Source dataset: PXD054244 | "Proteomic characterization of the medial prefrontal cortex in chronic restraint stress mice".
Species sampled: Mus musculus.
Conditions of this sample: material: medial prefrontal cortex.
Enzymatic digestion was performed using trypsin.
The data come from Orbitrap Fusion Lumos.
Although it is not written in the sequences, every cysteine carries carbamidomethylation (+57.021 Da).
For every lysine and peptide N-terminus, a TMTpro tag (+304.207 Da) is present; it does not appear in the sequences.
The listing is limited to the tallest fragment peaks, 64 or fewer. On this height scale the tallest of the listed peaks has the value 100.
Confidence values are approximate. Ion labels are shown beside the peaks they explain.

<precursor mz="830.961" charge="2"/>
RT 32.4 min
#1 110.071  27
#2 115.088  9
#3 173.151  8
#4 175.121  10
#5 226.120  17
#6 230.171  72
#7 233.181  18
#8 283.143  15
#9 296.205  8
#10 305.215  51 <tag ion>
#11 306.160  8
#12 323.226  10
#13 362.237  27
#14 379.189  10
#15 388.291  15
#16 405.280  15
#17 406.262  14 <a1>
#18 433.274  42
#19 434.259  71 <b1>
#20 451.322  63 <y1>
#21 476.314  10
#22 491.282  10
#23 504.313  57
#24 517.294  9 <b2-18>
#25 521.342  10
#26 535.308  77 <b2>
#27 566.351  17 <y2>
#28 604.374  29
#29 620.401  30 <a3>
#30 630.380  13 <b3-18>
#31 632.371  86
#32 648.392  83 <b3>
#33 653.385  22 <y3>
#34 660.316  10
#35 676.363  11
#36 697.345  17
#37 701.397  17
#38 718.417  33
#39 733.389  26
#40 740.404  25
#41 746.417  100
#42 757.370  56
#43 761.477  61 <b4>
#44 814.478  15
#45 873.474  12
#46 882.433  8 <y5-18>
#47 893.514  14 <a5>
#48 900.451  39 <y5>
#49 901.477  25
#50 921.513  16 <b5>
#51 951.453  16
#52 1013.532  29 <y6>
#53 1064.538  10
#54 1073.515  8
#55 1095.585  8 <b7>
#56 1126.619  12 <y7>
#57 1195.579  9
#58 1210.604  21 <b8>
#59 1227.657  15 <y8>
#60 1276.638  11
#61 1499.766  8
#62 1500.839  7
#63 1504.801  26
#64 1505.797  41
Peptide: ETILCSSDK
Confidence: secure
From protein: Calsyntenin-1 (Clstn1, Q9EPL2)
Position in protein: 402-410
Species: Mus musculus
Neutral mass: 1659.907 Da